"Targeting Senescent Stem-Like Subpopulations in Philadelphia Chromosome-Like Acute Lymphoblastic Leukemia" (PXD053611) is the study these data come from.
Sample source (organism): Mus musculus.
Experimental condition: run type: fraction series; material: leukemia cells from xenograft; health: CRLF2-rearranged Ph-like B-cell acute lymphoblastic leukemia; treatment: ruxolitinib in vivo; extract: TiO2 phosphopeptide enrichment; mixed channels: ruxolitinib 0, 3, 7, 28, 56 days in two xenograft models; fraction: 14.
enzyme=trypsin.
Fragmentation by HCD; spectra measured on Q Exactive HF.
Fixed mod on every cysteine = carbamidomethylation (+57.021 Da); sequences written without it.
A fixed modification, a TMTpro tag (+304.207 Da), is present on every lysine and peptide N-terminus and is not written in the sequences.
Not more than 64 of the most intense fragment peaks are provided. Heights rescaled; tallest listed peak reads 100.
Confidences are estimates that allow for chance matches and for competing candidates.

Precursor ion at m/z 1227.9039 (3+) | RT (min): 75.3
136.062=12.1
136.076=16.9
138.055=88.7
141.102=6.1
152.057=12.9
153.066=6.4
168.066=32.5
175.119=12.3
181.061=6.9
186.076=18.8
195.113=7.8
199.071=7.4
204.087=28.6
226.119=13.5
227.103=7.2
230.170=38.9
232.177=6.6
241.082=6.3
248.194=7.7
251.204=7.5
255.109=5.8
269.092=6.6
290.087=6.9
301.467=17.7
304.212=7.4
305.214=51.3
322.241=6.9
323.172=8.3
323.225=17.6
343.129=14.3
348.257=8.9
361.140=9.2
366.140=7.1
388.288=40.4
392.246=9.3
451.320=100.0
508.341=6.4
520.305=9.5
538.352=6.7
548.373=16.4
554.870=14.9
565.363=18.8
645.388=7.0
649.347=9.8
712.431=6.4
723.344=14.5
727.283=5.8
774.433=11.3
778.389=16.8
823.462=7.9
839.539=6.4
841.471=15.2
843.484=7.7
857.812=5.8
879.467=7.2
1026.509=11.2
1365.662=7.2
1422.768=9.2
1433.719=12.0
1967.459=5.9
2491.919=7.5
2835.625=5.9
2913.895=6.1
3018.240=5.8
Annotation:
ion	m/z
y1+	451.320
whole tag	305.214
y2+	565.363
b4+	778.389
y4+	841.471
internal-EPKD	774.433
b12++	1026.509
b3+	649.347
b2+	520.305
b1+	392.246
b7+	1422.768
y4-H2O+	823.462
internal-PKD	645.388
y3+	712.431
Top hit: SQEEPKDTFEHDPS(ph)ES(ph)IDEFNK as its M+1 isotope (confidence 80%)